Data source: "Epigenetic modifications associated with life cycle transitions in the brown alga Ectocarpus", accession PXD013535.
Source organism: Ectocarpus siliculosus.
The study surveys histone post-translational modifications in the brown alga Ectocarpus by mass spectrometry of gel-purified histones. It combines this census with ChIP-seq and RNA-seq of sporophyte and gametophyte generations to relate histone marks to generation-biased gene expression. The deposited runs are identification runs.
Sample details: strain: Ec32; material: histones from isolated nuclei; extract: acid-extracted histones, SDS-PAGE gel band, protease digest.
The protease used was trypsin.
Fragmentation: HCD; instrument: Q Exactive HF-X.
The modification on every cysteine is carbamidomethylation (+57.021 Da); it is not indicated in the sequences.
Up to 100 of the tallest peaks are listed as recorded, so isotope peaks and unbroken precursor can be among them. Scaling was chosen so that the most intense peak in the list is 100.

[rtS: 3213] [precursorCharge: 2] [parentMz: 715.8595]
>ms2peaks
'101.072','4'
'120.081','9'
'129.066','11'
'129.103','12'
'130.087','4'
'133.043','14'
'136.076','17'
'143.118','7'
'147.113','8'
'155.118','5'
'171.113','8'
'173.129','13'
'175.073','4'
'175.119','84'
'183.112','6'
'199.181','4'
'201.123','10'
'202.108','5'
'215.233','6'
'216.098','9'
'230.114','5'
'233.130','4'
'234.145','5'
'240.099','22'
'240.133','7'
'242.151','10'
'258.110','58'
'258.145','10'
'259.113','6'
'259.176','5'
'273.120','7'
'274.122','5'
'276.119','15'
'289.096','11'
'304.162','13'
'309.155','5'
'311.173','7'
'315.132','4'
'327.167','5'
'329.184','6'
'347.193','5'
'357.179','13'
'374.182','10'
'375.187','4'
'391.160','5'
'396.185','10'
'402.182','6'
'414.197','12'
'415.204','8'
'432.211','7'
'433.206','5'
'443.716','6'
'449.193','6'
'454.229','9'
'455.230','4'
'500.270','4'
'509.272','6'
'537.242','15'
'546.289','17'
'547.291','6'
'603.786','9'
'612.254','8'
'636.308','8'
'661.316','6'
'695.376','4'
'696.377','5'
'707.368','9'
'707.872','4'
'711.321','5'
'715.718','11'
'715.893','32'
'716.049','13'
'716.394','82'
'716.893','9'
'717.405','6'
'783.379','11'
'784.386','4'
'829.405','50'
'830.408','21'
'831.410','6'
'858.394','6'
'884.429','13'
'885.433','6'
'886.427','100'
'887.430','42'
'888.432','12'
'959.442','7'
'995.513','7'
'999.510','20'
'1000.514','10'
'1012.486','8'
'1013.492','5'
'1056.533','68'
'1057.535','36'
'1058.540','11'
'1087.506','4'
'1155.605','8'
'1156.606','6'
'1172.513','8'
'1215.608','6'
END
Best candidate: SSTVGLGPADLEER 0.99
Calculated monoisotopic mass: 1429.7049 Da; Matched intensity: 54%; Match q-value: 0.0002; Protein: Similar to intersectin 2 (Esi_0077_0075, D8LSX2); Residues: 170-183; Organism: Ectocarpus siliculosus; Precursor neutral mass: 1429.704 Da; Stretches of unproven order: P8-A9
Identified fragments:
m/z 175.119: y1 +R
m/z 304.162: y2 +E
m/z 433.206: y3 +E
m/z 546.289: y4 +L
m/z 661.316: y5 +D
m/z 829.405: y7 +PA
m/z 886.427: y8 +G
m/z 443.716: y8(2+)
m/z 999.510: y9 +L
m/z 1056.533: y10 +G
m/z 1155.605: y11 +V
m/z 175.073: b2 +SS
m/z 276.119: b3 +T
m/z 432.211: b5 +VG
m/z 258.110: b3-H2O
m/z 357.179: b4-H2O
m/z 414.197: b5-H2O
m/z 143.118: int. GL-CO
m/z 171.113: int. GL
m/z 173.129: int. TV-CO
m/z 183.112: int. TV-H2O
m/z 201.123: int. TV
m/z 240.133: int. TVG-H2O
m/z 258.145: int. TVG
m/z 259.113: b3-H2O iso1
m/z 547.291: y4 iso1
m/z 830.408: y7 iso1
m/z 831.410: y7 iso2
m/z 887.430: y8 iso1
m/z 888.432: y8 iso2
m/z 1000.514: y9 iso1
m/z 1057.535: y10 iso1
m/z 1058.540: y10 iso2
m/z 1156.606: y11 iso1